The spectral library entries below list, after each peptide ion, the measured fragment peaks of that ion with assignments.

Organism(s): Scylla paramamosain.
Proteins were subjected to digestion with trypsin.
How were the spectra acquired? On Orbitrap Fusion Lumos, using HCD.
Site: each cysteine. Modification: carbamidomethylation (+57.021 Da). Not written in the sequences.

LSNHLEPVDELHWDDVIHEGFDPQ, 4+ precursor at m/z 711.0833
m/z = 102.0552 | h = 4 | ann = immonium E / m/z = 110.0715 | h = 100 | ann = immonium H / m/z = 115.0868 | h = 4 / m/z = 120.0810 | h = 7 | ann = immonium F / m/z = 130.0501 | h = 15 | ann = y1-17
m/z = 136.0759 | h = 4 / m/z = 147.0766 | h = 27 | ann = y1 / m/z = 159.0919 | h = 4 | ann = immonium W / m/z = 166.0613 | h = 4 / m/z = 169.1338 | h = 4
m/z = 178.1341 | h = 5 / m/z = 223.1556 | h = 7 | ann = int HL-28 / m/z = 224.1142 | h = 4 | ann = int NH-28 / m/z = 227.1029 | h = 28 | ann = y2-17 / m/z = 235.0829 | h = 4
m/z = 239.1141 | h = 4 | ann = int HE-28 / m/z = 244.1295 | h = 41 | ann = y2 / m/z = 251.1506 | h = 14 | ann = int HL / m/z = 252.1095 | h = 7 | ann = int NH / m/z = 267.1093 | h = 12 | ann = int HE
m/z = 306.1203 | h = 4 / m/z = 312.1559 | h = 6 | ann = int PVD / m/z = 324.1462 | h = 4 | ann = int HW / m/z = 339.1417 | h = 6 | ann = int SNH / m/z = 362.1828 | h = 5 | ann = int HLE-18
m/z = 380.1936 | h = 8 | ann = int HLE / m/z = 417.1413 | h = 4 | ann = int WDD / m/z = 424.2309 | h = 20 | ann = a4 / m/z = 441.1985 | h = 6 | ann = int EPVD / m/z = 452.2265 | h = 17 | ann = b4
m/z = 537.3151 | h = 10 | ann = a5 / m/z = 554.2004 | h = 7 | ann = int HWDD / m/z = 554.2825 | h = 3 | ann = int PVDEL / m/z = 565.3101 | h = 16 | ann = b5 / m/z = 581.2682 | h = 7
m/z = 586.2263 | h = 28 / m/z = 653.2682 | h = 5 / m/z = 666.3577 | h = 3 | ann = a6 / m/z = 676.2902 | h = 5 / m/z = 677.3258 | h = 4 | ann = b6-17
m/z = 691.3418 | h = 6 | ann = int PVDELH / m/z = 692.8472 | h = 5 | ann = b12^2 / m/z = 694.3526 | h = 29 | ann = b6 / m/z = 699.3107 | h = 5 / m/z = 738.3580 | h = 3
m/z = 766.3527 | h = 12 / m/z = 793.3683 | h = 3 / m/z = 820.3849 | h = 3 / m/z = 892.4073 | h = 4 | ann = b15-17^2 / m/z = 895.3954 | h = 6
m/z = 900.9147 | h = 16 | ann = b15^2 / m/z = 913.4072 | h = 3 / m/z = 936.4510 | h = 4 / m/z = 950.4490 | h = 8 | ann = b16^2 / m/z = 1005.5027 | h = 7 | ann = b9
m/z = 1006.9908 | h = 4 | ann = b17^2 / m/z = 1028.4342 | h = 6 / m/z = 1107.4762 | h = 8 / m/z = 1134.5450 | h = 12 | ann = b10 / m/z = 1206.5453 | h = 6
m/z = 1214.5140 | h = 10 / m/z = 1247.6299 | h = 11 | ann = b11 / m/z = 1319.6305 | h = 5 / m/z = 1351.5730 | h = 5
How sure: 99%

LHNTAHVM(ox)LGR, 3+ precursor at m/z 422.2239
m/z = 110.0713 | h = 100 | ann = immonium H / m/z = 112.0870 | h = 3 | ann = immonium R-17 / m/z = 127.0866 | h = 2 / m/z = 136.0757 | h = 3 / m/z = 138.0662 | h = 3
m/z = 143.0814 | h = 3 / m/z = 158.0924 | h = 6 | ann = y1-17 / m/z = 166.0610 | h = 16 / m/z = 171.0764 | h = 3 / m/z = 175.1188 | h = 14 | ann = y1
m/z = 178.1337 | h = 10 / m/z = 178.3033 | h = 4 / m/z = 181.1082 | h = 3 / m/z = 188.1029 | h = 4 / m/z = 198.0871 | h = 4
m/z = 207.0875 | h = 4 / m/z = 209.1032 | h = 5 / m/z = 209.1396 | h = 7 / m/z = 215.1137 | h = 5 | ann = y2-17 / m/z = 216.0977 | h = 7
m/z = 223.1552 | h = 9 | ann = a2 / m/z = 232.1402 | h = 6 | ann = y2 / m/z = 234.1236 | h = 13 / m/z = 235.0825 | h = 5 / m/z = 237.1345 | h = 5
m/z = 251.1501 | h = 19 | ann = b2 / m/z = 252.1089 | h = 13 / m/z = 267.1325 | h = 4 / m/z = 281.1299 | h = 12 / m/z = 286.1509 | h = 3
m/z = 310.1507 | h = 3 | ann = int TAH / m/z = 312.1775 | h = 3 / m/z = 316.6667 | h = 5 / m/z = 328.1978 | h = 3 | ann = y3-17 / m/z = 330.1649 | h = 3
m/z = 332.6978 | h = 8 | ann = y6-64^2 / m/z = 345.2243 | h = 13 | ann = y3 / m/z = 353.1565 | h = 4 | ann = int HNT / m/z = 363.1966 | h = 3 / m/z = 364.6969 | h = 6 | ann = y6^2
m/z = 380.1677 | h = 2 / m/z = 383.2149 | h = 2 / m/z = 396.1988 | h = 3 / m/z = 401.2383 | h = 4 / m/z = 406.1832 | h = 5
m/z = 407.1671 | h = 3 / m/z = 411.2350 | h = 3 / m/z = 424.1936 | h = 17 | ann = int HNTA / m/z = 428.2613 | h = 43 | ann = y4-64 / m/z = 474.2504 | h = 3 | ann = y4-18
m/z = 475.7613 | h = 2 / m/z = 492.2589 | h = 9 | ann = y4 / m/z = 495.2668 | h = 3 / m/z = 519.2661 | h = 2 | ann = b5-18 / m/z = 527.3294 | h = 36 | ann = y5-64
m/z = 533.2574 | h = 4 / m/z = 537.2773 | h = 3 | ann = b5 / m/z = 561.2524 | h = 7 / m/z = 591.3275 | h = 9 | ann = y5 / m/z = 664.3879 | h = 15 | ann = y6-64
m/z = 728.3868 | h = 3 | ann = y6 / m/z = 735.4252 | h = 10 | ann = y7-64 / m/z = 836.4734 | h = 4 | ann = y8-64 / m/z = 950.5156 | h = 4 | ann = y9-64
How sure: 99%

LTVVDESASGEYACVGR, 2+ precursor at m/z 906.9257
m/z = 110.0713 | h = 42 / m/z = 112.0869 | h = 11 | ann = immonium R-17 / m/z = 120.0808 | h = 9 / m/z = 127.0866 | h = 14 / m/z = 129.1022 | h = 19
m/z = 136.0757 | h = 29 | ann = immonium Y / m/z = 142.1226 | h = 13 / m/z = 143.0814 | h = 8 / m/z = 158.0924 | h = 16 | ann = y1-17 / m/z = 171.1491 | h = 21 | ann = int VV-28
m/z = 173.1284 | h = 25 | ann = int TV-28 / m/z = 175.1189 | h = 53 | ann = y1 / m/z = 178.3014 | h = 26 / m/z = 178.3081 | h = 10 / m/z = 183.1128 | h = 12 | ann = int TV-18
m/z = 187.0711 | h = 8 | ann = int GE / m/z = 187.1440 | h = 29 | ann = a2 / m/z = 195.0763 | h = 9 / m/z = 197.1283 | h = 100 | ann = b2-18 / m/z = 199.1437 | h = 8 | ann = int VV
m/z = 201.1233 | h = 26 | ann = int TV / m/z = 207.1239 | h = 10 / m/z = 215.1026 | h = 18 | ann = int VD / m/z = 215.1136 | h = 13 | ann = y2-17 / m/z = 215.1390 | h = 46 | ann = b2
m/z = 217.0816 | h = 10 | ann = int ES / m/z = 232.0751 | h = 12 | ann = int AC / m/z = 232.1113 | h = 19 | ann = int CV-28 / m/z = 232.1402 | h = 26 | ann = y2 / m/z = 235.1188 | h = 41
m/z = 242.1135 | h = 16 / m/z = 245.0767 | h = 29 | ann = int DE / m/z = 251.1753 | h = 8 / m/z = 260.1060 | h = 9 | ann = int CV / m/z = 274.1034 | h = 15 | ann = int SGE
m/z = 279.1339 | h = 19 / m/z = 296.1968 | h = 65 | ann = b3-18 / m/z = 314.0979 | h = 17 | ann = int DES-18 / m/z = 314.1706 | h = 10 | ann = int VVD / m/z = 331.2087 | h = 16 | ann = y3
m/z = 332.1089 | h = 11 | ann = int DES / m/z = 344.1447 | h = 9 | ann = int VDE / m/z = 350.1346 | h = 9 | ann = int GEY / m/z = 385.1356 | h = 10 / m/z = 395.1385 | h = 10 | ann = int YAC
m/z = 414.1609 | h = 9 / m/z = 474.2126 | h = 10 | ann = y4-17 / m/z = 491.2390 | h = 19 | ann = y4 / m/z = 562.2761 | h = 18 | ann = y5 / m/z = 725.3390 | h = 35 | ann = y6
m/z = 911.4036 | h = 27 | ann = y8 / m/z = 998.4356 | h = 34 | ann = y9 / m/z = 999.4380 | h = 39 | ann = y9+i / m/z = 1069.4720 | h = 24 | ann = y10 / m/z = 1070.4750 | h = 26 | ann = y10+i
m/z = 1156.5043 | h = 28 | ann = y11 / m/z = 1157.5076 | h = 49 / m/z = 1268.5386 | h = 12 / m/z = 1285.5475 | h = 20 | ann = y12 / m/z = 1286.5502 | h = 42
m/z = 1383.5651 | h = 9 / m/z = 1400.5723 | h = 18 | ann = y13 / m/z = 1401.5773 | h = 46 / m/z = 1500.6466 | h = 22
How sure: 99%

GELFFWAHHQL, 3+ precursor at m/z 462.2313
m/z = 101.0710 | h = 3 | ann = immonium Q / m/z = 102.0550 | h = 12 | ann = immonium E / m/z = 110.0713 | h = 28 | ann = immonium H / m/z = 120.0808 | h = 82 | ann = immonium F / m/z = 124.0393 | h = 9
m/z = 127.0865 | h = 3 / m/z = 130.0651 | h = 4 / m/z = 136.0757 | h = 5 / m/z = 141.0658 | h = 28 / m/z = 142.0499 | h = 3
m/z = 149.0448 | h = 3 / m/z = 155.0926 | h = 4 / m/z = 159.0764 | h = 34 | ann = a2 / m/z = 159.0916 | h = 20 | ann = immonium W / m/z = 167.0554 | h = 13
m/z = 175.0865 | h = 8 / m/z = 175.1189 | h = 6 / m/z = 178.3024 | h = 7 / m/z = 187.0712 | h = 19 | ann = b2 / m/z = 197.1284 | h = 7
m/z = 209.1032 | h = 5 / m/z = 225.0428 | h = 5 / m/z = 225.1709 | h = 4 / m/z = 233.1647 | h = 22 / m/z = 242.1498 | h = 8 | ann = y2-18
m/z = 243.1338 | h = 6 | ann = y2-17 / m/z = 247.1301 | h = 4 / m/z = 249.0980 | h = 4 / m/z = 258.0984 | h = 4 / m/z = 260.1604 | h = 3 | ann = y2
m/z = 261.1596 | h = 9 / m/z = 266.1247 | h = 14 / m/z = 267.1491 | h = 14 / m/z = 275.1251 | h = 15 / m/z = 284.1352 | h = 3
m/z = 295.1443 | h = 3 / m/z = 306.1600 | h = 6 / m/z = 328.1516 | h = 5 / m/z = 334.1545 | h = 4 / m/z = 341.0177 | h = 6
m/z = 346.1619 | h = 7 | ann = int AHH / m/z = 359.0282 | h = 100 / m/z = 362.1821 | h = 11 / m/z = 385.1732 | h = 3 / m/z = 387.6877 | h = 3 | ann = y6-17^2
m/z = 395.1826 | h = 10 | ann = int WAH / m/z = 397.2192 | h = 22 | ann = y3 / m/z = 403.1835 | h = 2 | ann = int HHQ / m/z = 429.0886 | h = 12 / m/z = 474.2199 | h = 2 | ann = int AHHQ
m/z = 499.2409 | h = 3 / m/z = 504.2458 | h = 5 / m/z = 514.2549 | h = 3 / m/z = 532.2411 | h = 5 | ann = int WAHH / m/z = 534.2780 | h = 9 | ann = y4
m/z = 542.2504 | h = 4 | ann = int FWAH / m/z = 588.2868 | h = 3 | ann = y5-17 / m/z = 605.3149 | h = 8 | ann = y5 / m/z = 651.3145 | h = 5 / m/z = 660.2996 | h = 4
m/z = 679.3095 | h = 4 / m/z = 774.3659 | h = 2 | ann = y6-17 / m/z = 791.3940 | h = 8 | ann = y6 / m/z = 938.4616 | h = 4 | ann = y7
How sure: 99%

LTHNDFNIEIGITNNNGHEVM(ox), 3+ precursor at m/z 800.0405
m/z = 102.0551 | h = 20 | ann = immonium E / m/z = 110.0714 | h = 71 | ann = immonium H / m/z = 120.0809 | h = 26 | ann = immonium F / m/z = 127.0867 | h = 10 / m/z = 136.0758 | h = 9
m/z = 143.1180 | h = 20 | ann = int IG-28 / m/z = 166.0534 | h = 36 | ann = y1 / m/z = 171.1129 | h = 10 | ann = int IG / m/z = 195.0878 | h = 18 | ann = int GH / m/z = 197.1285 | h = 11 | ann = b2-18
m/z = 215.1392 | h = 19 | ann = b2 / m/z = 216.0980 | h = 14 | ann = int TN / m/z = 239.1140 | h = 17 | ann = int TH / m/z = 243.1342 | h = 9 | ann = int IE / m/z = 252.1093 | h = 22 | ann = int HN
m/z = 267.1091 | h = 23 | ann = int HE / m/z = 272.1607 | h = 9 | ann = int GIT / m/z = 309.1310 | h = 8 | ann = int NGH / m/z = 324.1305 | h = 24 | ann = int GHE / m/z = 334.1876 | h = 15 | ann = b3-18
m/z = 350.6745 | h = 12 / m/z = 352.1981 | h = 22 | ann = b3 / m/z = 367.1364 | h = 25 | ann = int HND / m/z = 377.1460 | h = 9 | ann = int NDF / m/z = 421.6933 | h = 10 | ann = b7^2
m/z = 423.1990 | h = 9 | ann = int GHEV / m/z = 438.1736 | h = 13 | ann = int NGHE / m/z = 455.7247 | h = 8 / m/z = 466.2413 | h = 14 | ann = b4 / m/z = 467.2241 | h = 8 | ann = y4-64
m/z = 468.1841 | h = 14 | ann = int THND / m/z = 492.1951 | h = 9 / m/z = 531.2242 | h = 12 | ann = y4 / m/z = 552.2163 | h = 11 / m/z = 563.2573 | h = 9 | ann = b5-18
m/z = 581.2682 | h = 36 | ann = b5 / m/z = 588.2452 | h = 9 | ann = y5 / m/z = 593.2419 | h = 11 / m/z = 610.2690 | h = 11 / m/z = 621.2361 | h = 12
m/z = 628.2478 | h = 26 / m/z = 638.2618 | h = 16 / m/z = 649.2322 | h = 12 / m/z = 666.2593 | h = 13 / m/z = 700.3416 | h = 12 | ann = a6
m/z = 710.3256 | h = 10 | ann = b6-18 / m/z = 728.3370 | h = 29 | ann = b6 / m/z = 729.2955 | h = 14 / m/z = 741.3321 | h = 11 / m/z = 750.2806 | h = 14
m/z = 767.3069 | h = 19 / m/z = 797.3577 | h = 11 / m/z = 814.3841 | h = 12 | ann = a7 / m/z = 824.3691 | h = 13 | ann = b7-18 / m/z = 825.3527 | h = 22 | ann = b7-17
m/z = 838.3800 | h = 9 / m/z = 842.3796 | h = 100 | ann = b7 / m/z = 849.3492 | h = 10 / m/z = 866.3753 | h = 13 | ann = y8-64 / m/z = 870.3752 | h = 9
m/z = 927.4698 | h = 9 | ann = a8 / m/z = 955.4645 | h = 33 | ann = b8 / m/z = 1067.4829 | h = 8 / m/z = 1084.5071 | h = 30 | ann = b9
How sure: 99%